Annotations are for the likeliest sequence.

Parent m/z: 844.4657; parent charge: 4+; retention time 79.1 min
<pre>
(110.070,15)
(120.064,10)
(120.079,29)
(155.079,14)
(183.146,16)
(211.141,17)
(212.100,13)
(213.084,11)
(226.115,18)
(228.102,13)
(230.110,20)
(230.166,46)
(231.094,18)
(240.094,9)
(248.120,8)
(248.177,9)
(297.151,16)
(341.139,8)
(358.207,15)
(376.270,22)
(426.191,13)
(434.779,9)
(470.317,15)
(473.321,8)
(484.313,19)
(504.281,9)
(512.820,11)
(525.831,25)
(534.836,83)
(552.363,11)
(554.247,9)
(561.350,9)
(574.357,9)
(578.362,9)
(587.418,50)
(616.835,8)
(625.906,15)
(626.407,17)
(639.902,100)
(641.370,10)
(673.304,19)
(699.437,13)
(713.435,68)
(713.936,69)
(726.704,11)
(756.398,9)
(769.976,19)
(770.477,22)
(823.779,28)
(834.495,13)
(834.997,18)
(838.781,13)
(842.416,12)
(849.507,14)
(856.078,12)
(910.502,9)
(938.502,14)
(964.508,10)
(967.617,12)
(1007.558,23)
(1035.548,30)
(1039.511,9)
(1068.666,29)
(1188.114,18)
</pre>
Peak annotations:
120.064  y1 +T
248.120  y2 +Q
673.304  y7
587.418  b1 +(+229.16)-K(+229.16)
434.779  b4 2+ +PPS
967.617  b5 +V
484.313  b5 2+
1068.666  b6 +T
534.836  b6 2+
639.902  b8 2+ +PI
713.435  b9 2+ +F
769.976  b10 2+ +L
834.495  b11 2+ +E
230.110  y2-H2O
231.094  y2-NH3
525.831  b6-H2O 2+
574.357  b7-H2O 2+
155.079  int. PG
183.146  int. PI-CO
211.141  int. PI
226.115  int. GAP
297.151  int. APGA
358.207  int. PIF
426.191  int. PGAAE
552.363  int. PPK(+229.16)
554.247  int. PGAAEQ
120.079  imm(F)
230.166  tag ion
713.936  b9 2+ 13C
770.477  b10 2+ 13C
834.997  b11 2+ 13C
Top candidate: (+229.16)-K(+229.16)PPSVTPIFLEPPPK(+229.16)EEGAPGAAEQT, good, 90%
Molecular formula: C146[13C]12H251N32[15N]3O45; Calculated mass: 3373.8742 Da; Precursor error: -12.0 ppm; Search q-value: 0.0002; From protein: Protein O-linked-mannose beta-1,2-N-acetylglucosaminyltransferase 1 (Pomgnt1, Q91X88); Residues: 635-660; Species: Mus musculus; Observed mass: 3373.834 Da; Order taken from the database: P2-S4, P7-I8, P12-A19, P20-E24

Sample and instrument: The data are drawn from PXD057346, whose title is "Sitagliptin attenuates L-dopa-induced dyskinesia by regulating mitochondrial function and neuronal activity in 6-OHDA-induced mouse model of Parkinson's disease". Source species: Mus musculus. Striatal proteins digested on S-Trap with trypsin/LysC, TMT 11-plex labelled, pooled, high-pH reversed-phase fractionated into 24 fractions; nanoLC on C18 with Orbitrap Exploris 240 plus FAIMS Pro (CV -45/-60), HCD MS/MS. Sample conditions: run type: fraction series; material: striatum; mixed conditions: vehicle + L-dopa and sitagliptin + L-dopa; fraction: fraction 11. The proteins were cleaved with trypsin. MS2 spectra: HCD, acquired on Orbitrap Exploris 240.